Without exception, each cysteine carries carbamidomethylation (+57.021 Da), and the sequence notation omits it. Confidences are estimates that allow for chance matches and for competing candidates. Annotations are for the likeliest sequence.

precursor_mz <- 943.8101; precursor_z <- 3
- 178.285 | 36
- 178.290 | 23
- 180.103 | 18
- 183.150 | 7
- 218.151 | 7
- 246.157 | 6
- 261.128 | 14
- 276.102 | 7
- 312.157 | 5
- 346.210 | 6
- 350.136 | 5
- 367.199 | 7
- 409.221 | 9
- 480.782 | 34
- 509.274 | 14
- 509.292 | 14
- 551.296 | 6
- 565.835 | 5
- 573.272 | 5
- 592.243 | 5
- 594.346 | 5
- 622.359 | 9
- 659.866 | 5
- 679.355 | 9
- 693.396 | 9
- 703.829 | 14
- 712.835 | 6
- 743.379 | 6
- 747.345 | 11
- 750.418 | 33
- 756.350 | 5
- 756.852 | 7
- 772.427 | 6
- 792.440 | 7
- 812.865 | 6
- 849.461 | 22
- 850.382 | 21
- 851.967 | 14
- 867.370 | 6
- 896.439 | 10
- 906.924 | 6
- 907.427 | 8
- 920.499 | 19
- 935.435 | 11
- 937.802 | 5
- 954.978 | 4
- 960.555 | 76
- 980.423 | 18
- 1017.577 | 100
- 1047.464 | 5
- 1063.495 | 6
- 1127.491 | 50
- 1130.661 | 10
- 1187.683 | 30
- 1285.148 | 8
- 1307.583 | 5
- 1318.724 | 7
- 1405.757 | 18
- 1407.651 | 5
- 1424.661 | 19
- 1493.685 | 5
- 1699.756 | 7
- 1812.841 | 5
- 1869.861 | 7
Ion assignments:
218.151 y2
346.210 y3
509.274 y4
622.359 y5
693.396 y6
750.418 y7
960.555 y9
480.782 y9^2
1017.577 y10
509.292 y10^2
1130.661 y11
565.835 y11^2
1187.683 y12
594.346 y12^2
1318.724 y13
659.866 y13^2
1405.757 y14
851.967 y17^2
1285.148 y23^2
261.128 b2
980.423 b7
1127.491 b8
1424.661 b11
1699.756 b14
1812.841 b15
1869.861 b16
367.199 y7-17^2
1063.495 b8-64
1307.583 b10-18
1493.685 b12-18
937.802 precursor-18^3
276.102 int. SMG
573.272 int. PTVSMG
592.243 int. PEFW[Dioxidation]
867.370 int. PEFW[Dioxidation]QF
Top candidate: LM[Oxidation]PEFW[Dioxidation]QFPTVSMGLGPIGAIYQAK
Match probability: 85%
Runners-up: none of these (confidence 15%)
PTMs: oxidation on M2 and dioxidation on W6
Molecular formula: C132H197N29O36S2
Error: +5.9 ppm
Matched intensity: 65%
Bonds covered: 15 of 24
Protein match: Pyruvate dehydrogenase E1 component (aceE, P0AFG9)
Position in protein: 183-207
Organism: Escherichia coli
Order taken from the database: L1-M2, P3-Q7, P9-V11, P17-I18, A24-K25

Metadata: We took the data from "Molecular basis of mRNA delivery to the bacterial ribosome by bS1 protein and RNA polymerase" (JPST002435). Sample: Escherichia coli. Sample conditions: fraction: peptide SEC fraction 6. The digestion used trypsin. Spectra were recorded on Orbitrap Fusion Lumos using HCD fragmentation.